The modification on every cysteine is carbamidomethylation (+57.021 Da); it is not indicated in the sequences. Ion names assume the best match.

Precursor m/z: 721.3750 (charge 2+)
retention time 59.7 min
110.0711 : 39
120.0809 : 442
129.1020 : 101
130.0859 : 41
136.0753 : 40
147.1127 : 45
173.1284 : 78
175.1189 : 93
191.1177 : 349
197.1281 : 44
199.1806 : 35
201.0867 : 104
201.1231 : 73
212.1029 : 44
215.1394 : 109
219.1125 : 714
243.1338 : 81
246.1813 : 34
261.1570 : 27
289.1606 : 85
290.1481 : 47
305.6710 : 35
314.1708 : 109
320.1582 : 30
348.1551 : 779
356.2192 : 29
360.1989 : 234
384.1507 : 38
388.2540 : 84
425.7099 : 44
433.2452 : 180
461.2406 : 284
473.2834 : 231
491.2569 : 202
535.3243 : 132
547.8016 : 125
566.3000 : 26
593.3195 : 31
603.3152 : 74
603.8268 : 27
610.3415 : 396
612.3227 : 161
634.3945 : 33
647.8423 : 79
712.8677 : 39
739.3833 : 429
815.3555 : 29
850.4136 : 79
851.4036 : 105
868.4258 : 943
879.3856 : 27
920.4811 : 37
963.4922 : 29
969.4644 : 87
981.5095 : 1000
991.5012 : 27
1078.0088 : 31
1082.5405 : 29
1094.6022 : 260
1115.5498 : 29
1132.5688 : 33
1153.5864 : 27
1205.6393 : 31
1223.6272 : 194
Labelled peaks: {"175.1189": "y1", "289.1606": "y2", "360.1989": "y3", "473.2834": "y4", "610.3415": "y5", "739.3833": "y6", "868.4258": "y7", "981.5095": "y8", "491.2569": "y8 2+", "1094.6022": "y9", "547.8016": "y9 2+", "1223.6272": "y10", "612.3227": "y10 2+", "647.8423": "y11 2+", "219.1125": "b2", "348.1551": "b3", "461.2406": "b4", "969.4644": "b8", "1082.5405": "b9", "1153.5864": "b10", "593.3195": "y5-NH3", "850.4136": "y7-H2O", "851.4036": "y7-NH3", "425.7099": "y7-H2O 2+", "963.4922": "y8-H2O", "603.3152": "y10-H2O 2+", "191.1177": "a2", "320.1582": "a3", "433.2452": "a4", "712.8677": "p-NH3 2+", "201.0867": "int. AE", "215.1394": "int. EI-CO", "243.1338": "int. EI", "314.1708": "int. AEI", "356.2192": "int. EII", "110.0711": "immonium H", "120.0809": "immonium F"}
Call: FAEIIEEHLANR
Estimated probability: 0.99
PTMs: none
Elemental formula: C64H100N18O20
Monoisotopic mass: 1440.7361 Da
Error: -0.5 ppm
Explained intensity: 87%
Backbone bonds with an ion: 11 of 11
From protein: Histone PARylation factor 1 (HPF1, Q9NWY4)
Taxon: Homo sapiens

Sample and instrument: The sample was taken from Homo sapiens. Peptides were fragmented with HCD.